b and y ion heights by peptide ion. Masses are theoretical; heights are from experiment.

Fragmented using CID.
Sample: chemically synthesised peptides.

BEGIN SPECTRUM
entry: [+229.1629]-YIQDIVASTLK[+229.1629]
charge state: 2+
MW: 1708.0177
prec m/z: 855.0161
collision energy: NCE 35
m/z (Th)  rel. int. ion
376.276   160       y1
393.234   210       b1
489.360   80        y2
506.318   150       b2
590.407   130       y3
634.376   130       b3
677.440   270       y4
748.477   400       y5
749.403   1000      b4
847.545   170       y6
862.487   160       b5
960.629   500       y7
961.556   390       b6
1032.593  200       b7
1075.656  180       y8
1119.625  60        b8
1203.715  220       y9
1220.672  20        b9
1316.799  210       y10
1333.756  30        b10
END SPECTRUM

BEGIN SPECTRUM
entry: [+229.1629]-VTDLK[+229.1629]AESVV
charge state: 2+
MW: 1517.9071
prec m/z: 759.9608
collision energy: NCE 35
m/z (Th)  rel. int. ion
329.239   100       b1
430.286   50        b2
508.331   220       b5^2+
543.850   290       b6^2+
545.313   740       b3
608.371   840       b7^2+
651.887   1000      b8^2+
658.397   70        b4
701.421   670       b9^2+
861.524   100       y6
974.608   700       y7
1015.655  30        b5
1086.692  20        b6
1089.635  90        y8
1190.683  240       y9
1215.735  10        b7
END SPECTRUM

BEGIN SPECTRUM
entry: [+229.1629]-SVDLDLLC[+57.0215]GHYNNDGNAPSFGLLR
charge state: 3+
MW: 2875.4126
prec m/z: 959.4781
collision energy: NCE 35
m/z (Th)  rel. int. ion
317.202   32        b1
401.287   32        y3
416.271   63        b2
430.753   32        y8^2+
458.309   127       y4
487.775   32        y9^2+
516.285   48        y10^2+
531.298   270       b3
573.799   48        y11^2+
605.377   79        y5
630.820   48        y12^2+
644.382   111       b4
670.348   48        b10^2+
687.842   79        y13^2+
692.409   79        y6
751.879   222       b11^2+
759.409   651       b5
769.373   111       y14^2+
789.462   714       y7
808.901   254       b12^2+
837.903   111       y15^2+
860.499   333       y8
865.922   238       b13^2+
872.493   365       b6
923.436   1000      b14^2+
951.946   16        b15^2+
974.542   111       y9
985.577   317       b7
1002.971  95        y18^2+
1008.968  238       b16^2+
1031.563  793       y10
1044.486  587       b17^2+
1093.013  95        b18^2+
1117.026  95        y20^2+
1136.529  48        b19^2+
1145.607  222       b8
1146.590  254       y11
1173.568  143       y21^2+
1202.629  365       b9
1210.063  79        b20^2+
1231.082  79        y22^2+
1238.574  79        b21^2+
1260.633  190       y12
1295.116  111       b22^2+
1339.688  95        b10
1351.658  286       b23^2+
1374.676  365       y13
1502.751  32        b11
1537.739  190       y14
1731.820  32        y16
END SPECTRUM

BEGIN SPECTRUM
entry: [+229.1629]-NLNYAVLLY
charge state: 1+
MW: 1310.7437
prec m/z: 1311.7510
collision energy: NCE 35
m/z (Th)  rel. int. ion
457.297   30        b2
571.340   90        b3
734.403   180       b4
805.441   390       b5
904.509   730       b6
1017.593  1000      b7
1130.677  1000      b8
END SPECTRUM

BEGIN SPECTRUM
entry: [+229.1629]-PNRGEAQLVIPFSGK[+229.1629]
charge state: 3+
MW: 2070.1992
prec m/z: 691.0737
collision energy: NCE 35
m/z (Th)  rel. int. ion
217.152   20        y2^2+
376.276   60        y1
382.729   90        y5^2+
433.297   50        y2
439.271   30        y6^2+
491.767   60        b7^2+
520.329   140       y3
545.347   10        y8^2+
548.309   260       b8^2+
597.367   500       b3
654.388   1000      b4
667.398   60        y4
702.912   20        b11^2+
764.450   720       y5
776.446   30        b12^2+
819.962   40        b13^2+
848.473   20        b14^2+
877.534   90        y6
976.603   20        y7
982.527   20        b7
1095.611  20        b8
1194.679  50        b9
1307.763  90        b10
END SPECTRUM

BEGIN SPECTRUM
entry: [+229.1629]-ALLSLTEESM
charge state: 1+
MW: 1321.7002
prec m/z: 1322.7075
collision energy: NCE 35
m/z (Th)  rel. int. ion
414.291   110       b2
527.375   210       b3
596.223   100       y5
614.407   230       b4
709.307   160       y6
727.492   280       b5
828.539   290       b6
957.582   440       b7
1022.507  10        y9
1086.624  1000      b8
1173.656  640       b9
END SPECTRUM

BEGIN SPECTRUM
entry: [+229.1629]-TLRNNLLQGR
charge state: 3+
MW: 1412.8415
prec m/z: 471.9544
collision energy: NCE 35
m/z (Th)  rel. int. ion
175.119   146       y1
232.140   146       y2
237.145   21        y4^2+
300.705   417       b3^2+
331.218   104       b1
357.727   167       b4^2+
360.199   646       y3
414.748   479       b5^2+
444.302   312       b2
473.283   125       y4
485.781   42        y8^2+
527.832   938       b7^2+
542.323   83        y9^2+
586.367   292       y5
591.861   1000      b8^2+
600.403   42        b3
620.372   583       b9^2+
700.410   167       y6
814.453   188       y7
941.573   21        b6
1054.657  42        b7
END SPECTRUM

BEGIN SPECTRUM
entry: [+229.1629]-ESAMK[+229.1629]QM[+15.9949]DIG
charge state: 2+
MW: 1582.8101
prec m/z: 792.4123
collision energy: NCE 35
m/z (Th)  rel. int. ion
359.213   48        b1
446.245   36        b2
503.294   36        b5^2+
517.282   48        b3
567.323   143       b6^2+
569.794   12        y8^2+
640.841   83        b7^2+
648.322   48        b4
698.354   1000      b8^2+
754.896   286       b9^2+
936.502   36        y6
1005.580  36        b5
1067.543  24        y7
1133.639  24        b6
1138.580  24        y8
1225.612  60        y9
END SPECTRUM

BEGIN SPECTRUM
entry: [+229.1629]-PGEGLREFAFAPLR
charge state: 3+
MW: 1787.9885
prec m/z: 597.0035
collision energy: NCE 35
m/z (Th)  rel. int. ion
175.119   60        y1
228.650   20        y4^2+
288.203   10        y2
384.244   40        b2
385.256   90        y3
420.250   170       b6^2+
456.293   120       y4
475.758   20        y8^2+
484.772   100       b7^2+
513.287   320       b3
553.809   50        y9^2+
558.306   100       b8^2+
570.308   180       b4
603.361   160       y5
610.351   20        y10^2+
638.862   810       y11^2+
667.359   450       b10^2+
674.398   190       y6
683.393   120       b5
703.383   1000      y12^2+
731.894   70        y13^2+
751.404   390       b12^2+
807.946   920       b13^2+
821.467   190       y7
950.509   150       y8
1333.710  10        b10
1404.747  30        b11
1405.759  20        y12
END SPECTRUM

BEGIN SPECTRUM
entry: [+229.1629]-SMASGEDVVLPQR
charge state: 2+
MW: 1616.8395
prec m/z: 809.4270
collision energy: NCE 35
m/z (Th)  rel. int. ion
317.202   90        b1
400.230   200       y3
448.243   140       b2
513.314   130       y4
519.280   160       b3
606.312   110       b4
612.383   70        y5
663.333   60        b5
711.451   1000      y6
792.376   150       b6
826.478   150       y7
907.403   970       b7
955.521   30        y8
1006.471  240       b8
1012.542  130       y9
1099.574  240       y10
1105.540  370       b9
1170.611  180       y11
1218.624  430       b10
1301.652  110       y12
1443.735  80        b12
END SPECTRUM

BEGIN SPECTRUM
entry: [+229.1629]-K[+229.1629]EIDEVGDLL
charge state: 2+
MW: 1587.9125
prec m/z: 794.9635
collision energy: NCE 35
m/z (Th)  rel. int. ion
537.316   170       b5^2+
587.428   160       b1
615.361   40        b7^2+
672.874   1000      b8^2+
716.471   20        b2
729.416   430       b9^2+
829.555   10        b3
944.582   60        b4
1073.624  30        b5
1172.693  20        b6
1344.741  10        b8
END SPECTRUM

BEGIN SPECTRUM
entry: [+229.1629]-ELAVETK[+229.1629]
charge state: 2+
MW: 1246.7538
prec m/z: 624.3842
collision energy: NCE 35
m/z (Th)  rel. int. ion
359.213   600       b1
376.276   510       y1
388.739   20        y5^2+
445.281   30        y6^2+
472.297   500       b2
477.323   850       y2
543.334   770       b3
606.366   1000      y3
642.402   420       b4
705.434   590       y4
771.445   720       b5
776.472   610       y5
872.493   220       b6
889.556   560       y6
END SPECTRUM

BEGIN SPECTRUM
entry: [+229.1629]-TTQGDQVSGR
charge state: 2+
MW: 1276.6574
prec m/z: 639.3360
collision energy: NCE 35
m/z (Th)  rel. int. ion
232.140   20        y2
319.172   30        y3
331.218   80        b1
418.241   30        y4
432.266   60        b2
546.299   830       y5
560.324   130       b3
617.346   710       b4
661.326   10        y6
718.348   80        y7
732.373   1000      b5
846.406   60        y8
860.431   150       b6
947.454   160       y9
959.500   130       b7
1046.532  40        b8
1103.553  90        b9
END SPECTRUM